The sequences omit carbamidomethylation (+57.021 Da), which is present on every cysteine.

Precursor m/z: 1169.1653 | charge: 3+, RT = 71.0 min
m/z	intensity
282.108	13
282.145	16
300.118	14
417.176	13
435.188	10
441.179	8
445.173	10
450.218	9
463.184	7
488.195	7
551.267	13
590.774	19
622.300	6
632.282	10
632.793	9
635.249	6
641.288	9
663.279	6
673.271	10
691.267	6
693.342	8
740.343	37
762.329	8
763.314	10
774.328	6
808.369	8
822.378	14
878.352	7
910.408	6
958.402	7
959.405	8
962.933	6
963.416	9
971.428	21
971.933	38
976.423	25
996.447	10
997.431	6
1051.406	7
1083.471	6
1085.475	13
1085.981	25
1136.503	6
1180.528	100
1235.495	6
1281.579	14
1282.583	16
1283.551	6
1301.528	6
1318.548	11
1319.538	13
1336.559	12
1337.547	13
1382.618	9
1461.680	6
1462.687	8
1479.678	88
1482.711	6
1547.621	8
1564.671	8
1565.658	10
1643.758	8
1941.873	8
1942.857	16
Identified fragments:
- y4, 450.218
- y5 +T, 551.267
- y6 +A, 622.300
- y7 +A, 693.342
- y8 +D, 808.369
- y10 +ST, 996.447
- y11 +S, 1083.471
- y12 +P, 1180.528
- y12^2+, 590.774
- y13 +T, 1281.579
- y13^2+, 641.288
- y14 +T, 1382.618
- y15 +P, 1479.678
- y15^2+, 740.343
- y19, 1941.873
- y19^2+, 971.428
- y21^2+ +PM, 1085.475
- b6, 635.249
- b7 +Q, 763.314
- b9 +NV, 976.423
- b12 +SDG, 1235.495
- b13 +T, 1336.559
- b15 +PM, 1564.671
- y13-H2O^2+, 632.282
- y13-NH3^2+, 632.793
- y15-H2O, 1461.680
- y19-NH3^2+, 962.933
- b3-H2O, 300.118
- b5-H2O, 488.195
- b9-H2O, 958.402
- b9-NH3, 959.405
- b13-H2O, 1318.548
- b13-NH3, 1319.538
- b15-NH3, 1547.621
- int(PMPD), 441.179
- int(PDSY), 463.184
- y19^2+ iso1, 971.933
- y21^2+ iso1, 1085.981
- y13 iso1, 1282.583
- y15-H2O iso1, 1462.687
Proposed peptides:
1) TTDSTEQNVSDGTPMPDSYPTTPSSTDAATSESK | 99%
Monoisotopic mass: 3504.4846 Da
Matched intensity: 75%
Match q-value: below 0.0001
Neutral mass: 3504.474 Da
Residues whose order the peaks leave open: T1-E6, N8-V9, S10-G12, P14-M15, P16-Y19, S25-T26, S31-K34

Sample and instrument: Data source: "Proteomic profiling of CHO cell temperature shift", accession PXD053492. Sampled organism(s): Cricetulus griseus. Recorded for this sample: strain: CHO-K1 (monoclonal antibody producing); material: cells; medium: SFM-II; treatment: 37 °C (no shift). Digest: trypsin. Spectra were acquired by HCD fragmentation; the instrument was Orbitrap Eclipse.